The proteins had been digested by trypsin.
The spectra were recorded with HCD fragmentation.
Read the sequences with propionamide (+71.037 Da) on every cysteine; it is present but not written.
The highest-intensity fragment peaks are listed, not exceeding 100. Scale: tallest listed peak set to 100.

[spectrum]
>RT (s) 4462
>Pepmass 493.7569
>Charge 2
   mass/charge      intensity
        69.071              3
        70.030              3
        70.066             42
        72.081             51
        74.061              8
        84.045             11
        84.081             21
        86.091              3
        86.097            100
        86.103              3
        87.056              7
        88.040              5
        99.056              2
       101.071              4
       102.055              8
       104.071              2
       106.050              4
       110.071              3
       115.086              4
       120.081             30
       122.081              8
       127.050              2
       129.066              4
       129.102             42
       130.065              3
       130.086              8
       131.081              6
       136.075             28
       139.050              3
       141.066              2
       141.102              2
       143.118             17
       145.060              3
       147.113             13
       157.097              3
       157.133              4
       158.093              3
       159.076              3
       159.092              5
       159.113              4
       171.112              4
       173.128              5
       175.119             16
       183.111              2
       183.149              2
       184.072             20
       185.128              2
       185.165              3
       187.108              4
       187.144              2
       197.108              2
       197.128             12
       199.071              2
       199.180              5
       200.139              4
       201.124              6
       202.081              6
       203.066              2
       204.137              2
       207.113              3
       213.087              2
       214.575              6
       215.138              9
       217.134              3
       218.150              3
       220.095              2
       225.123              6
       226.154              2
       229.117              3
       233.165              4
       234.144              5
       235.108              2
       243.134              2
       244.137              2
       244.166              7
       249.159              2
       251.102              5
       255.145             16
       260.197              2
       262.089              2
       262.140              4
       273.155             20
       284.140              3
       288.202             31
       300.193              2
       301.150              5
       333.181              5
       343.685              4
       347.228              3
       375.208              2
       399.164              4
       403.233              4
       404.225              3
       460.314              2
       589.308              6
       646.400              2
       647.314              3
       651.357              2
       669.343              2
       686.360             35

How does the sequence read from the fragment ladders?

The precursor, m/z 493.7569 with charge state 2+, has neutral mass 985.499 Da.

y series, C-terminal residue first, counted from water plus a proton (19.018):
y1 175.119: +156.101 = R
y2 288.202: +113.083 = L/I
y3 403.233: +115.031 = D
y4 589.308: +186.075 = W
y5 686.360: +97.052 = P
Step from the last y ion to MH+: 300.15 = residues left unassigned

b ladder from the N-terminus, baseline proton = 1.007:
b2 145.060: +144.053 = possibly G + S
b3 202.081: +57.021 = G
b4 301.150: +99.069 = V

Combined: [144.053 Da]GVPWDLR. These steps give only the mass of each gap. Any L could be I.

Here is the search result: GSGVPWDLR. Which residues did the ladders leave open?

- GS: calculated 144.053, observed 144.053
Total: 985.498 Da calculated, 985.499 Da from the precursor.

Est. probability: 0.99
Explained peaks:
70.066 imm(P)
72.081 imm(V)
86.097 imm(L/I)
88.040 imm(D)
127.050 b_2-H2O
129.102 internal-GV-CO
145.060 b_2
157.097 internal-GV
158.093 y_1-NH3
159.092 imm(W)
175.119 y_1
184.072 b_3-H2O
197.128 internal-VP
201.124 internal-DL-CO
202.081 b_3
229.117 internal-DL
273.155 a_4
284.140 internal-PW
288.202 y_2
301.150 b_4
343.685 y_5(2+)
399.164 internal-PWD
403.233 y_3
589.308 y_4
686.360 y_5